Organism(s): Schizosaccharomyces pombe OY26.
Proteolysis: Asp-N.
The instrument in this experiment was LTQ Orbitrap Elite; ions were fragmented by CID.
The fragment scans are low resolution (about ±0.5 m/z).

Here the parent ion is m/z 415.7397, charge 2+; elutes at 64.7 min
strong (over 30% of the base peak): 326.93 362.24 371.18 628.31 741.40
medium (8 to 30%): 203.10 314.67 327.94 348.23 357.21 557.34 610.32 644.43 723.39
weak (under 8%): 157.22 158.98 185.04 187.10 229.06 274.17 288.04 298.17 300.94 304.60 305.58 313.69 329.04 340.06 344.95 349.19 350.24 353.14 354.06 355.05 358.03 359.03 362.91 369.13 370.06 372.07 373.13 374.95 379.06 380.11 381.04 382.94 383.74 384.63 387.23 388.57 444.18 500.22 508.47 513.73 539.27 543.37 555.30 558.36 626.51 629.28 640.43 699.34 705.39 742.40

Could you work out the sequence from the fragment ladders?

Since the precursor at m/z 415.7397 has charge 2+, its neutral mass is 829.465 Da.

y ladder (C-terminus first), start = water + proton (19.018):
y2 203.10: +184.08 = a mass that would fit A + L/I, or P + S
y4 387.23: +184.13 = a mass that would fit A + L/I, or P + S
y5 543.37: +156.14 = R
y6 644.43: +101.06 = T
Taking the last y ion from MH+ leaves 186.04 = a mass that would fit W, or A + D, or E + G, or S + V

b fragments, read from the N-terminus, starting with one proton (1.007):
b 187.10: +186.09 = a mass that would fit W, or A + D, or E + G, or S + V
b 444.18: +257.08 = a mass that would fit A + W, or C(+57.02) + P, or E + K/Q, or R + T
b 557.34: +113.16 = L/I
b 628.31: +70.97 = A
b 741.40: +113.09 = L/I
How far from the last b ion to MH+ minus water? 71.06 = A

So far the sequence reads [gap 186.09]TRLALA, with masses in place of the unread parts. L = Leu or Ile.

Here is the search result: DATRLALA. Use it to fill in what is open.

186.09: DA, 186.064 by calculation
Peptide mass: 829.466 Da (calculated).

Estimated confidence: secure
What each peak is:
158.98: a2
187.10: b2
203.10: y2
314.67: b6(2+)
371.18: b7(2+)
387.23: y4
444.18: b4
543.37: y5
557.34: b5
558.36: b5+i
610.32: b6-18
628.31: b6
629.28: b6+i
644.43: y6
723.39: b7-18
741.40: b7
742.40: b7+i